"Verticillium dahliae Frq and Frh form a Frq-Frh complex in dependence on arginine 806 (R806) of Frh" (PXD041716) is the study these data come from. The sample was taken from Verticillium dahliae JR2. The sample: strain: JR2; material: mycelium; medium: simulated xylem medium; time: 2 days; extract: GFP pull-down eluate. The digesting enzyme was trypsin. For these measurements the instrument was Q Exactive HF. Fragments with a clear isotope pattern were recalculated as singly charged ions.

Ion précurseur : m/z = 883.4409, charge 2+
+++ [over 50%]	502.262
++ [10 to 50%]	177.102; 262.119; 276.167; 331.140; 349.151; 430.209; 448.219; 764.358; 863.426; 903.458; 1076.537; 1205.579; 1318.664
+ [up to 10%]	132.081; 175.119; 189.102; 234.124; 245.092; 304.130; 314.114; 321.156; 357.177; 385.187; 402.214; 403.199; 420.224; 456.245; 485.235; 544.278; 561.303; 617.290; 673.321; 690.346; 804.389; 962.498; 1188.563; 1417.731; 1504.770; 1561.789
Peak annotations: 175.119 [y1 +R] | 276.167 [y2 +T] | 502.262 [y4 +PE] | 617.290 [y5 +D] | 764.358 [y6 +F] | 863.426 [y7 +V] | 962.498 [y8 +V] | 1076.537 [y9 +N] | 1205.579 [y10 +E] | 1318.664 [y11 +L] | 1417.731 [y12 +V] | 1504.770 [y13 +S] | 1561.789 [y14 +G] | 262.119 [b2 +(cam)-FG] | 349.151 [b3 +S] | 448.219 [b4 +V] | 561.303 [b5 +L] | 690.346 [b6 +E] | 804.389 [b7 +N] | 903.458 [b8 +V] | 485.235 [y4-NH3] | 1188.563 [y10-NH3] | 331.140 [b3-H2O] | 430.209 [b4-H2O] | 177.102 [a1] | 234.124 [a2] | 321.156 [a3] | 420.224 [a4] | 357.177 [LEN internal] | 456.245 [VLEN internal]
First choice: (cam)-FGSVLENVVFDPETR
Probability correct: 0.80
Also possible: none found